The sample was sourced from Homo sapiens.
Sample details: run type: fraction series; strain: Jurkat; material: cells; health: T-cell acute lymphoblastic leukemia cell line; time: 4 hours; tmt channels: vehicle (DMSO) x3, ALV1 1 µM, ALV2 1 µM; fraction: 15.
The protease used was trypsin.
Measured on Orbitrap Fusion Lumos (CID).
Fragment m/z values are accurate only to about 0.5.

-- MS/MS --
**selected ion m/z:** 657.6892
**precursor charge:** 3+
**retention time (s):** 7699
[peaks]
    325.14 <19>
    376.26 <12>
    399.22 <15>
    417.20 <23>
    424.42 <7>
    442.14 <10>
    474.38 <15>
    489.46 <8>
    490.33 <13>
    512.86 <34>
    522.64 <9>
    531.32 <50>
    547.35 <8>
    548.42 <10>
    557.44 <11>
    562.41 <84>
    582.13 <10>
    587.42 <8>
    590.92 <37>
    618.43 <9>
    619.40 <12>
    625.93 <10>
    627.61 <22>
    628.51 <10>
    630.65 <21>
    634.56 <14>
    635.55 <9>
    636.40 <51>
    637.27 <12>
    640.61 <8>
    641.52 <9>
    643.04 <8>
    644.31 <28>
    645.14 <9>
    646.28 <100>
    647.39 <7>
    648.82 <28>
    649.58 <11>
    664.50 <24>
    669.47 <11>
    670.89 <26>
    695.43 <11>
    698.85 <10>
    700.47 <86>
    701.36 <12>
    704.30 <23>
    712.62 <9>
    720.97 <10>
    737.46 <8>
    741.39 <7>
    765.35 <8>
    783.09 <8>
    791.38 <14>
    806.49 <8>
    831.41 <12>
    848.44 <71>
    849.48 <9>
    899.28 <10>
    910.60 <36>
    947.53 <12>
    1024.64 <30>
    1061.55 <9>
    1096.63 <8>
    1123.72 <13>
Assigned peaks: 417.20 (y_4); 531.32 (y_5); 644.31 (y_6); 791.38 (y_7); 848.44 (y_8); 947.53 (y_9); 474.38 (y_9 2+); 1061.55 (y_10); 636.40 (y_12 2+); 587.42 (b_3); 700.47 (b_4); 910.60 (b_6); 1024.64 (b_7); 512.86 (b_7 2+); 1123.72 (b_8); 562.41 (b_8 2+); 590.92 (b_9 2+); 664.50 (b_10 2+); 720.97 (b_11 2+); 806.49 (b_13 2+); 899.28 (b_15 2+); 399.22 (y_4-H2O); 831.41 (y_8-NH3); 645.14 (y_6 isotope); 701.36 (b_4 isotope); 849.48 (y_8 isotope)
Proposed peptide: (+229.16)-EEVLPINVGM(+15.99)LNGGQR (0.99)
Modified residues: a TMT 6/10/11-plex tag on the N-terminus and oxidation on M10; Molecular formula: C81[13C]4H144N23[15N]O27S; Calculated monoisotopic mass: 1970.0458 Da; Error: -0.0 ppm; Cleavages seen: 11 of 15; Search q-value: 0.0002; Neutral mass: 1970.046 Da; Stretches of unproven order: E1-V3, P5-I6, G14-Q15